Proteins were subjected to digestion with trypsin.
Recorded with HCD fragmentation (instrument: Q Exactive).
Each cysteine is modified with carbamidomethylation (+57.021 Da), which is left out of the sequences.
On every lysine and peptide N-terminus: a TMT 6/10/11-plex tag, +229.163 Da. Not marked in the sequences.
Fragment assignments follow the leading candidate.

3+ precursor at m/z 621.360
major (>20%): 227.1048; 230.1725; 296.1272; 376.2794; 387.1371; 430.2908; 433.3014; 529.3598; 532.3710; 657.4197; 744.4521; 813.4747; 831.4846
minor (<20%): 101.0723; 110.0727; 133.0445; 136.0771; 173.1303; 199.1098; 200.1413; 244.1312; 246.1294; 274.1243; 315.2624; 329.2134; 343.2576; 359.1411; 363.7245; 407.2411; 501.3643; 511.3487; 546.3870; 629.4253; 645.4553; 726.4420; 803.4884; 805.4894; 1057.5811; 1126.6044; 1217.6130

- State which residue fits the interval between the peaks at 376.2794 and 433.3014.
  The residue mass of glycine (G) is 57.0215, which matches the gap of 57.0220.

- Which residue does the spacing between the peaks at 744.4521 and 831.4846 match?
  Observed 87.0325, residue mass 87.0320, matched to serine (S).

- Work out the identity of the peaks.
  imm(Q) at 101.0723, imm(C(cam)) at 133.0445, int PE-CO at 199.1098, int PE at 227.1048, cleaved tag at 230.1725, int CI-CO at 246.1294, int CI at 274.1243, a1+ at 315.2624, b1+ at 343.2576, y1+ at 376.2794, int PEC at 387.1371, b2+ at 430.2908, y2+ at 433.3014, a3+ at 501.3643, b3-H2O+ at 511.3487, b3+ at 529.3598, y3+ at 532.3710, a4+ at 629.4253, y4+ at 645.4553, b4+ at 657.4197, b5-H2O+ at 726.4420, b5+ at 744.4521, a6+ at 803.4884, y5+ at 805.4894, b6-H2O+ at 813.4747, b6+ at 831.4846, b8+ at 1057.5811, b9+ at 1217.6130

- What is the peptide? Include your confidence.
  {"LSVQSSPECIVGK": "high"}

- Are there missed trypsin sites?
  No missed sites.

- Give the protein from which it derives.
  Coagulation factor XIII A chain (F13a1, Q8BH61, Mus musculus), residues 145 to 157.